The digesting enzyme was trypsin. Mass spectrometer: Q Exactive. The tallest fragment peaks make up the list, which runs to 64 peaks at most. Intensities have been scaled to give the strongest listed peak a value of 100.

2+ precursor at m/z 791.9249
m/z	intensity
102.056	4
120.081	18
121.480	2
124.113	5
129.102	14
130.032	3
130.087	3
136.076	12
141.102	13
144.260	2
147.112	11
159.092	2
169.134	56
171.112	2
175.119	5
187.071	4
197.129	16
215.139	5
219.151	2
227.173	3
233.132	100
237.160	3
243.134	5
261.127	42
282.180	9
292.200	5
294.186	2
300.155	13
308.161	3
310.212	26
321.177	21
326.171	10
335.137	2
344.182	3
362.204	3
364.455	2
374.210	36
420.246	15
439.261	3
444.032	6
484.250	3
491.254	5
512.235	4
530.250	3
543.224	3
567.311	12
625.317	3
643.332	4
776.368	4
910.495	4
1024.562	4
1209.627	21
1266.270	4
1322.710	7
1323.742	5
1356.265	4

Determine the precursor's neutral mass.
1581.835 Da. Working: subtract the proton mass 1.00728 from the m/z, then multiply by 2.

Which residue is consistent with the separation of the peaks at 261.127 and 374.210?
The spacing comes out at 113.083. That corresponds to leucine or isoleucine (L/I), residue mass 113.084.

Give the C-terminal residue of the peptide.
K = lysine.

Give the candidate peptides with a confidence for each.
M[+15.9949]LLGEIETLFVSSK (confident)

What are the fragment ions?
233.132  a2
261.127  b2
374.210  b3
310.212  b3-CH4SO
321.177  y3
1209.627  y11
120.081  Imm-F
197.129  b2-CH4SO
420.246  y4
129.102  y1-H2O
300.155  int LGE
567.311  y5
147.112  y1
326.171  int IET-H2O
1322.710  y12
215.139  int TL
243.134  int EI
102.056  Imm-E
910.495  y8
187.071  int GE
130.087  y1-NH3
362.204  int TLF
227.173  int LL
344.182  int IET
171.112  int LG